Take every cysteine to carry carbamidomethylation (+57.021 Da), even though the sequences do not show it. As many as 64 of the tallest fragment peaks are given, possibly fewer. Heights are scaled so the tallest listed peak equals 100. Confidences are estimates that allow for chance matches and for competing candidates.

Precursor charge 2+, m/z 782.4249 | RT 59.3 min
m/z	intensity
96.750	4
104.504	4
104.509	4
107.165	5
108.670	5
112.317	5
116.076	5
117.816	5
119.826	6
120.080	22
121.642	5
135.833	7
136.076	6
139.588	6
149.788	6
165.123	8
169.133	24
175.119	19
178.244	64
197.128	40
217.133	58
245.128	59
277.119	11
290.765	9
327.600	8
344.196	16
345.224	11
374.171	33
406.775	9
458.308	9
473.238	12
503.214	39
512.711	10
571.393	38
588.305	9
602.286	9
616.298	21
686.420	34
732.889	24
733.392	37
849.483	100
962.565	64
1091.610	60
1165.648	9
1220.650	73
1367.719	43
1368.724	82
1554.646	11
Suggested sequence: VPFEEIYDILAVR
Est. probability: 99%
Next best: n/a
Formula: C74H114N16O21; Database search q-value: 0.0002; Neutral mass: 1562.835 Da; Termini: one end was not made by the enzyme
What each peak is: Imm-F at 120.080, Imm-Y at 136.076, a2 at 169.133, y1 at 175.119, b2 at 197.128, internal PF-CO at 217.133, internal PF at 245.128, internal FE at 277.119, b3 at 344.196, y3 at 345.224, internal PFE at 374.171, y4 at 458.308, b4 at 473.238, internal PFEE at 503.214, y5 at 571.393, b5 at 602.286, internal PFEEI at 616.298, y6 at 686.420, y12 2+ at 732.889, y12 2+ iso1 at 733.392, y7 at 849.483, y8 at 962.565, y9 at 1091.610, y10 at 1220.650, y11 at 1367.719

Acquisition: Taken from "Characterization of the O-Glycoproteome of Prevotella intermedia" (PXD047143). Source organism: Prevotella intermedia ATCC 25611 = DSM 20706. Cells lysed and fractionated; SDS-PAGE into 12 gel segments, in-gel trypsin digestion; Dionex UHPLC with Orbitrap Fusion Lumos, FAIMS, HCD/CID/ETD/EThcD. The digest was prepared with trypsin. Instrument used: Orbitrap Fusion Lumos.